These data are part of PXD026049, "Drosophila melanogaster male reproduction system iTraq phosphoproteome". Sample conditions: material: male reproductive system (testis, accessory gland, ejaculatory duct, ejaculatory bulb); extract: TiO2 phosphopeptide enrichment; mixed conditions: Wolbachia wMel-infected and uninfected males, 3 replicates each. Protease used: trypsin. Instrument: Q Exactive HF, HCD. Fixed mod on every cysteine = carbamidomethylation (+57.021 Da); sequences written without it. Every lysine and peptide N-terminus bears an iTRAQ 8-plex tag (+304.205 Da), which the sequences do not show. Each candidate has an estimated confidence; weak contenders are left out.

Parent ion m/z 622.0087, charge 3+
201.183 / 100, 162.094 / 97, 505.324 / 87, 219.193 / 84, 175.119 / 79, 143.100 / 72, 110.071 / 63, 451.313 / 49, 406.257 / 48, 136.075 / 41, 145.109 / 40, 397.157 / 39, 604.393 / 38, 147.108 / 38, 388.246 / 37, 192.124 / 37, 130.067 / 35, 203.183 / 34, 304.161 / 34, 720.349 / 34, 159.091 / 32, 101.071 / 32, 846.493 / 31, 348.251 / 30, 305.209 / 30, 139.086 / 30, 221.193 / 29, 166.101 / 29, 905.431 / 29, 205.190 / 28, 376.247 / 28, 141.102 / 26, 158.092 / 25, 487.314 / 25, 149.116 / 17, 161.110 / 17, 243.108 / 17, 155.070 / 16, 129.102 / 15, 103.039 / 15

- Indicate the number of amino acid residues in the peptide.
  Length: 14 residues.

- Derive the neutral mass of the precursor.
  In daltons, 1863.004, from (m/z − 1.00728) × 3.

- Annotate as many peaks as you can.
  175.12 [y(1)]; 304.16 [y(2)]; 720.35 [y(6)]; 905.43 [y(8)]; 406.26 [b(1)]; 505.32 [b(2)]; 604.39 [b(3)]; 846.49 [b(5)]; 158.09 [y(1)-17]; 487.31 [b(2)-18]; 101.07 [immonium Q]; 305.21 [whole tag]

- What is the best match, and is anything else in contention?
  TVVNQLNAVSTEER
Probability: 99%

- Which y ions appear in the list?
  y1, y2, y6 and y8.

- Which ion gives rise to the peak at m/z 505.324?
  That peak, m/z 505.324, is b(2): the first 2 residues (TV), charge 1+.